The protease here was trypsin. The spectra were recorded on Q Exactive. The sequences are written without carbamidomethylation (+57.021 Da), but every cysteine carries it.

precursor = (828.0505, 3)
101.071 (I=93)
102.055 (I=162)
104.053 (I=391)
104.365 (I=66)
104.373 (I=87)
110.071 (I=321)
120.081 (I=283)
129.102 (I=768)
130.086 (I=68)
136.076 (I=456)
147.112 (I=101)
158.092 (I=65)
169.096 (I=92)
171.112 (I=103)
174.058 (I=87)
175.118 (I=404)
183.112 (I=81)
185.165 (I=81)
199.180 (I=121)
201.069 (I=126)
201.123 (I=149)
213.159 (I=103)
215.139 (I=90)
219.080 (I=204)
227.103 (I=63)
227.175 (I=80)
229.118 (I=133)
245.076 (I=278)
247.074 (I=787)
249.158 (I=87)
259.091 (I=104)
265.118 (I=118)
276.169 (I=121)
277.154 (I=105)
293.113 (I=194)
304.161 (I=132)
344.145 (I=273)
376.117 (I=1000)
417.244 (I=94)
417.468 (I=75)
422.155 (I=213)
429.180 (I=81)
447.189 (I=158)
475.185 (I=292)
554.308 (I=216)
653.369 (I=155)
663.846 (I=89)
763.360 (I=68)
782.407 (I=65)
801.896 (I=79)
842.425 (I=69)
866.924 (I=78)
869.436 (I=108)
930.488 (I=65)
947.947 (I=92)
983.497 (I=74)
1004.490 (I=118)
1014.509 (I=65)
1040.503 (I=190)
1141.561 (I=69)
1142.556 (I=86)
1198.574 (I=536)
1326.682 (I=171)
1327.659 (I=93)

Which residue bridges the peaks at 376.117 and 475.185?
It works out to 99.068, which fits valine (V) (residue mass 99.068).

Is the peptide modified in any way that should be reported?
No, none to report.

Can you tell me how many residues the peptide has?
21 amino acid residues.

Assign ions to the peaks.
175.118 -> y1 +R, 304.161 -> y2 +E, 417.244 -> y3 +L, 554.308 -> y4 +H, 653.369 -> y5 +V, 782.407 -> y6 +E, 869.436 -> y7 +S, 983.497 -> y8 +N, 1040.503 -> y9 +G, 1141.561 -> y10 +T, 1198.574 -> y11 +G, 1326.682 -> y12 +K, 663.846 -> y12^2, 801.896 -> y14^2 +EF, 947.947 -> y16^2 +YE, 1004.490 -> y17^2 +I, 247.074 -> b2 +MD, 376.117 -> b3 +E, 475.185 -> b4 +V, 158.092 -> y1-NH3, 219.080 -> a2, 447.189 -> a4, 185.165 -> int(VI-CO), 201.123 -> int(EV-CO), 213.159 -> int(VI), 229.118 -> int(EV), 245.076 -> int(DE), 249.158 -> int(IY-CO), 259.091 -> int(EE), 265.118 -> int(YE-CO), 276.169 -> int(FK), 277.154 -> int(IY), 293.113 -> int(YE), 344.145 -> int(DEV), 422.155 -> int(YEE), 102.055 -> imm(E), 104.053 -> imm(M), 110.071 -> imm(H), 120.081 -> imm(F), 136.076 -> imm(Y), 1142.556 -> y10 M+1

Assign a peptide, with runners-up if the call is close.
MDEVIYEEFKGTGNSEVHLER 0.90

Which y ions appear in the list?
y1, y2, y3, y4, y5, y6, y7, y8, y9, y10, y11, y12, y14, y16 and y17.

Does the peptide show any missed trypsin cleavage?
Yes: after K10 (1 in all).

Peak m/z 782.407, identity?
It is y6 at m/z 782.407: the last 6 residues (EVHLER), charge 1+.